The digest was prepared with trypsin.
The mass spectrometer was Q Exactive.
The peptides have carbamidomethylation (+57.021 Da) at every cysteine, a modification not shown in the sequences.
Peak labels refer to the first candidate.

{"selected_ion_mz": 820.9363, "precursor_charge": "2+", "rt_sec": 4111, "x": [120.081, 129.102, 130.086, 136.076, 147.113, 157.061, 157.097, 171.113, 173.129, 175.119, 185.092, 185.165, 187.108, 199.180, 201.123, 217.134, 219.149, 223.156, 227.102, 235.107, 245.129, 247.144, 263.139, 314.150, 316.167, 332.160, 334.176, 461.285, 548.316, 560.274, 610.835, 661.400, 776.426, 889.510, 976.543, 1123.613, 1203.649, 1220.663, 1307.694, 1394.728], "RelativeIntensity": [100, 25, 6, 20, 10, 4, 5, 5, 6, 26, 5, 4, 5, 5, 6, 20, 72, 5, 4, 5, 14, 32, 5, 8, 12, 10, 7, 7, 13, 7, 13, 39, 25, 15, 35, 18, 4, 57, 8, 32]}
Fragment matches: imm. F (120.081), internal-SP-CO (157.097), internal-SL-CO (173.129), y1+ (175.119), internal-SP (185.092), internal-VS (187.108), internal-SL (201.123), internal-PF-CO (217.134), a2+ (219.149), internal-FS (235.107), internal-PF (245.129), b2+ (247.144), internal-SPF-H2O (314.150), b3-H2O+ (316.167), internal-SPF (332.160), b3+ (334.176), y4+ (461.285), y5+ (548.316), internal-PFSLD (560.274), y11++ (610.835), y6+ (661.400), y7+ (776.426), y8+ (889.510), y9+ (976.543), y10+ (1123.613), y11+ (1220.663), y12+ (1307.694), y13+ (1394.728)
Candidate: FVSSPFSLDLSGTKR
Posterior probability: 0.99
Theoretical neutral mass: 1639.8570 Da | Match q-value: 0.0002 | Stretches of unproven order: F1-V2, G12-K14